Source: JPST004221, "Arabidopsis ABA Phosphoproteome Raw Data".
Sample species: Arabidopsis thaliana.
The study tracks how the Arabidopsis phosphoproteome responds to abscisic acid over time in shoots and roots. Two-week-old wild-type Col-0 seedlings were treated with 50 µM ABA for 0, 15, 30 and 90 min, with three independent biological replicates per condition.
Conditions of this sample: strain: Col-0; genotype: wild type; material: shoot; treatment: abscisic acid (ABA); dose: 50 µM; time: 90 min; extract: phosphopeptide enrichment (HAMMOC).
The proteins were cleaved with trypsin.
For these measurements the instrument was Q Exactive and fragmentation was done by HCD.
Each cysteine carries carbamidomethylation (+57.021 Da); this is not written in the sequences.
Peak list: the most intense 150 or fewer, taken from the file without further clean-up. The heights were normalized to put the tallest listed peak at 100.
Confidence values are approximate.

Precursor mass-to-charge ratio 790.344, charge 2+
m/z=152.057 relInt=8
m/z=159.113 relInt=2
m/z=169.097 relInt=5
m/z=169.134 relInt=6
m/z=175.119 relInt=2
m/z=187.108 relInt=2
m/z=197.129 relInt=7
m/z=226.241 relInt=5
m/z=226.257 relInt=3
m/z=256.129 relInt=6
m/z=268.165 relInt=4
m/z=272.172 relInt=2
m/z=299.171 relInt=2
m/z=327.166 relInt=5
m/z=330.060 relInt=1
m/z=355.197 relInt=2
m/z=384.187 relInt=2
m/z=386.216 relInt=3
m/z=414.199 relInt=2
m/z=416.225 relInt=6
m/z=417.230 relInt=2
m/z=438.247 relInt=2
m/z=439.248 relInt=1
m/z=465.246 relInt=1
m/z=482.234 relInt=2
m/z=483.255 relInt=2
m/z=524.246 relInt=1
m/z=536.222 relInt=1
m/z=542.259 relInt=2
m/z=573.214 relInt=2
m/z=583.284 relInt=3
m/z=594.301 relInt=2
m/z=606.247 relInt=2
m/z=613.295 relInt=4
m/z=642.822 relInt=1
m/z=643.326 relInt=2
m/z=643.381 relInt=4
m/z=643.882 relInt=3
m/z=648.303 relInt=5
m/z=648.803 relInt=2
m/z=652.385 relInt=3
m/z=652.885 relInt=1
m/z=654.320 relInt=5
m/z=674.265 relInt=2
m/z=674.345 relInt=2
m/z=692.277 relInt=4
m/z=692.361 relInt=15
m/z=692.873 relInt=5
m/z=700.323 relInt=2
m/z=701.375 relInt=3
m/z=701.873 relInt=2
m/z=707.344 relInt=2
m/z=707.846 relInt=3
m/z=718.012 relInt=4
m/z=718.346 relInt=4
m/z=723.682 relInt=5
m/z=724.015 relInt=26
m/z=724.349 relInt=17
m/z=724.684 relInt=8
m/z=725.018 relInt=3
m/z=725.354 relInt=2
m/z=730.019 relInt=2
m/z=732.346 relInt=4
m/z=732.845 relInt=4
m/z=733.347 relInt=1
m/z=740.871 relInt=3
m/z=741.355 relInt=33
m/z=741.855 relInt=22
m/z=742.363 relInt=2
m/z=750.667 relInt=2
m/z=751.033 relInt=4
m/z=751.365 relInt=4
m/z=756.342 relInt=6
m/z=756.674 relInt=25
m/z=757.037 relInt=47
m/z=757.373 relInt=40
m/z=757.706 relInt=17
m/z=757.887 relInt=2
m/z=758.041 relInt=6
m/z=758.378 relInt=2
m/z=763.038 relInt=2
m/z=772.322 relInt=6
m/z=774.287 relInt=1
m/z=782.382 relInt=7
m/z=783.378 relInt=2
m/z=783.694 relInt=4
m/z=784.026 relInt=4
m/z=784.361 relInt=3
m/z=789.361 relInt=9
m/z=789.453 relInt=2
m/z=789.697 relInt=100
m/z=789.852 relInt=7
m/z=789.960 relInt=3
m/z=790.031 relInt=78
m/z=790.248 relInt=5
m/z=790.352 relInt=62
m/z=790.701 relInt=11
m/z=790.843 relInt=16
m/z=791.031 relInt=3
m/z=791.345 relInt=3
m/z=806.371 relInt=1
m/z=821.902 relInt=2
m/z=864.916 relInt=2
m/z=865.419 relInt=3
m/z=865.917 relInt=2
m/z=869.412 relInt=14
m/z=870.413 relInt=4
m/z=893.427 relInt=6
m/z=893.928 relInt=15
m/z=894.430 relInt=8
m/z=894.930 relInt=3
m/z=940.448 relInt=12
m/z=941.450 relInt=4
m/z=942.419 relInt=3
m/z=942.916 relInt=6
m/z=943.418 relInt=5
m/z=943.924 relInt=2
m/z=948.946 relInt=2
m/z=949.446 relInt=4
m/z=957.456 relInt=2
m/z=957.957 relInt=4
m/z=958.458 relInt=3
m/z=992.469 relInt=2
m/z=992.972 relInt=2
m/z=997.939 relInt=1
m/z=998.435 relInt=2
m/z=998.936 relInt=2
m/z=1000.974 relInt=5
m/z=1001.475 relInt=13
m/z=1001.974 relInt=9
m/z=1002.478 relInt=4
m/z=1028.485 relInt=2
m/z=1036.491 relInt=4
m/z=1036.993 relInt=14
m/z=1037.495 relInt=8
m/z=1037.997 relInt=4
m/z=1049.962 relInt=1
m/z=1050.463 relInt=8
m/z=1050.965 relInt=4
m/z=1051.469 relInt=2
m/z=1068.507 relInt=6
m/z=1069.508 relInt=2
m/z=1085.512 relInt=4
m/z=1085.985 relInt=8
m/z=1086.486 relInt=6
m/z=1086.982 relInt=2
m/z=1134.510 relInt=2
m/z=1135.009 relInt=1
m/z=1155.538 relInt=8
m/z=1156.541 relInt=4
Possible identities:
  SVS[Phospho]ASQASGAATSGYR [strong, 85%]
  S[Phospho]VSASQASGAATSGYR [very weak, 10%]
The doubt is over which residue is modified.
Modified residues: phosphorylation on S3
Chemical formula: C60H99N20O28P
Calculated monoisotopic mass: 1578.6675 Da
Matched intensity: 17%
Precursor neutral mass: 1578.673 Da
Order taken from the database: S1-V2, S3-A4, G9-A10, S13-Y15
Peak identities (first sequence):
  159.113 a2
  169.097 b2-H2O
  175.119 y1
  187.108 b2
  256.129 b3-H3PO4
  327.166 b4-H3PO4
  414.199 b5-H3PO4
  482.234 y4
  542.259 b6-H3PO4
  583.284 y5
  613.295 b7-H3PO4
  648.303 y14-H3PO4 2+
  648.803 y14-H3PO4 2+ iso1
  654.320 y6
  700.323 b8-H3PO4
  707.344 y7-H2O
  741.355 p-H3PO4 2+
  741.855 p-H3PO4 2+ iso1
  742.363 p-H3PO4 2+ iso2
  782.382 y8
  783.378 y8 iso1
  869.412 y9
  870.413 y9 iso1
  940.448 y10
  941.450 y10 iso1
  1068.507 y11
  1069.508 y11 iso1
  1155.538 y12
  1156.541 y12 iso1